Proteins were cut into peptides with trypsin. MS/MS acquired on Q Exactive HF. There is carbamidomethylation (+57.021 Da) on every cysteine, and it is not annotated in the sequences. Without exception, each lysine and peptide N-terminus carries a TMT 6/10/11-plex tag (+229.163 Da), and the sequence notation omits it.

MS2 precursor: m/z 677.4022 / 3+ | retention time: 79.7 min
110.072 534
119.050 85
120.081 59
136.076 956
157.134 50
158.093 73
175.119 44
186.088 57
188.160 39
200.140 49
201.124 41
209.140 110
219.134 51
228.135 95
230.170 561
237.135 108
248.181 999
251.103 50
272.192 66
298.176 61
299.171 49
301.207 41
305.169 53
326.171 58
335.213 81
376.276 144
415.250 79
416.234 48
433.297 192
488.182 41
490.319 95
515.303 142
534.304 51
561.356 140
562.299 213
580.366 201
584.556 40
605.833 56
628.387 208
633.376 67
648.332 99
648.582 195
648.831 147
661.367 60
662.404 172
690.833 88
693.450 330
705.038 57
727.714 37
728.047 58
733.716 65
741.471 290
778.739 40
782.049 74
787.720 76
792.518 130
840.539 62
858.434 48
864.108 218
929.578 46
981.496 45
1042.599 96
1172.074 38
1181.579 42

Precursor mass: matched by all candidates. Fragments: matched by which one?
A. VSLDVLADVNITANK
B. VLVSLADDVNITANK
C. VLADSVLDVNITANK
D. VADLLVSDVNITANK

D, that is, VADLLVSDVNITANK.

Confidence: very strong
Fragment assignments: {"230.170": "intact tag", "376.276": "y(1)", "490.319": "y(2)", "515.303": "b(3)", "561.356": "y(3)", "628.387": "b(4)", "662.404": "y(4)", "741.471": "b(5)", "840.539": "b(6)", "1042.599": "b(8)"}